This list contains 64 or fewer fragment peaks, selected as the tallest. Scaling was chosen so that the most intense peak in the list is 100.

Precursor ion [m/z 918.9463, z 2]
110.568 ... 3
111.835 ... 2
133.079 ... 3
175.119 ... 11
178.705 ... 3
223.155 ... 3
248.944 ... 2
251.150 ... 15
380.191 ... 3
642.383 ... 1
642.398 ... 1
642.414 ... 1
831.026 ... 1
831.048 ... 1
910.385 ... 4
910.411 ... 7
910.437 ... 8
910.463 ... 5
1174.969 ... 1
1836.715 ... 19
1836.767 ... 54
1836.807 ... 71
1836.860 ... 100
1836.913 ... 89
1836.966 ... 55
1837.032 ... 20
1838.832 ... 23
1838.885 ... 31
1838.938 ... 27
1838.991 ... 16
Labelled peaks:
* 175.12 = y1 +R
* 251.15 = b2 +LH
* 380.19 = b3 +E
* 223.16 = a2
* 910.44 = parent-NH3²⁺
Peptide call: LHEKSSRDLIC[+57.0215]YC[+57.0215]R (low, 60%)
Precursor neutral mass: 1835.878 Da

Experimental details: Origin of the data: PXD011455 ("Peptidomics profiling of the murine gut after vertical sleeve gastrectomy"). The origin of the sample is Mus musculus. Sample details: extract: 80% acetonitrile supernatant, HLB solid phase extraction, reduced and alkylated peptides. Enzyme field: none; sample not digested. The peptides were measured on Q Exactive.